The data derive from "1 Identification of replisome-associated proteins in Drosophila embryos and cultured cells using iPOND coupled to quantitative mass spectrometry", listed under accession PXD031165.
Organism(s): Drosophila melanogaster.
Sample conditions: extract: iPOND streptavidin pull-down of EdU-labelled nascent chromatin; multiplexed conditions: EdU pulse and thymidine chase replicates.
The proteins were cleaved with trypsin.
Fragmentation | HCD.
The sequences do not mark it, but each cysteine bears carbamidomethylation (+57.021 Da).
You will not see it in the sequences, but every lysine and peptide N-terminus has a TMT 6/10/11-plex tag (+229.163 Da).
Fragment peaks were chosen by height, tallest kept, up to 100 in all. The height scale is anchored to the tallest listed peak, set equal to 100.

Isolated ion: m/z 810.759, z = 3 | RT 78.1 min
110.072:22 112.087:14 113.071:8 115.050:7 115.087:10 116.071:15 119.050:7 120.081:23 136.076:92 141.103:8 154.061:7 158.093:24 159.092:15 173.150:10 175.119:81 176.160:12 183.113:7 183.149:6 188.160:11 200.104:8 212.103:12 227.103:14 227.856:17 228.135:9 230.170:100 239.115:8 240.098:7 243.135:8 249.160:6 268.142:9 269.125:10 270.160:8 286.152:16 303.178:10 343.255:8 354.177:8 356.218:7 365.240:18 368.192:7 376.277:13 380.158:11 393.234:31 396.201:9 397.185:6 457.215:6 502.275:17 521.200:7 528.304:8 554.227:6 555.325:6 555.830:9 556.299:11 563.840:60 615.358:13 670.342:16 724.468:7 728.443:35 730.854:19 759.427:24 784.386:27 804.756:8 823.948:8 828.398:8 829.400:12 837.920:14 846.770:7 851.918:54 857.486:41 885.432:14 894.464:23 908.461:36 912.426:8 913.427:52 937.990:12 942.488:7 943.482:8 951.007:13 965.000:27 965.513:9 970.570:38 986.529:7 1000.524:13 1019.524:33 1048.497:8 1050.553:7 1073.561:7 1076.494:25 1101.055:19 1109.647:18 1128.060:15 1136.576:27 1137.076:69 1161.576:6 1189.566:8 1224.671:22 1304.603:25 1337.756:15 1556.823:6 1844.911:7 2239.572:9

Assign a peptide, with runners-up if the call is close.
- YYGGNEYIDRIELLAQQR, probability 0.99

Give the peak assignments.
175.119	y1
303.178	y2
502.275	y4
615.358	y5
728.443	y6
857.486	y7
970.570	y8
563.840	y9(2+)
759.427	y12(2+)
823.948	y13(2+)
937.990	y16(2+)
1019.524	y17(2+)
393.234	b1
556.299	b2
670.342	b4
784.386	b5
913.427	b6
1076.494	b7
1189.566	b8
1304.603	b9
730.854	b10(2+)
851.918	b12(2+)
908.461	b13(2+)
965.000	b14(2+)
1000.524	b15(2+)
158.093	y1-NH3
286.152	y2-NH3
1109.647	y9-NH3
555.325	y9-NH3(2+)
1224.671	y10-NH3
1337.756	y11-NH3
365.240	a1
528.304	a2
885.432	a6
1048.497	a7
1161.576	a8
804.756	prec-H2O(3+)
115.050	int GG
200.104	int AQ
243.135	int IE
356.218	int IEL
112.087	Imm-R-NH3
136.076	Imm-Y
230.170	tag ion

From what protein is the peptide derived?
Serine hydroxymethyltransferase (Shmt, Q9W457), residues 137 to 154.

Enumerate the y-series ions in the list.
y1, y2, y4, y5, y6, y7, y8, y9, y12, y13, y16 and y17.

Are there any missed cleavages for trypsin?
1, on the C-terminal side of R10.

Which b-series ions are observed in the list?
b1, b2, b4, b5, b6, b7, b8, b9, b10, b12, b13, b14 and b15.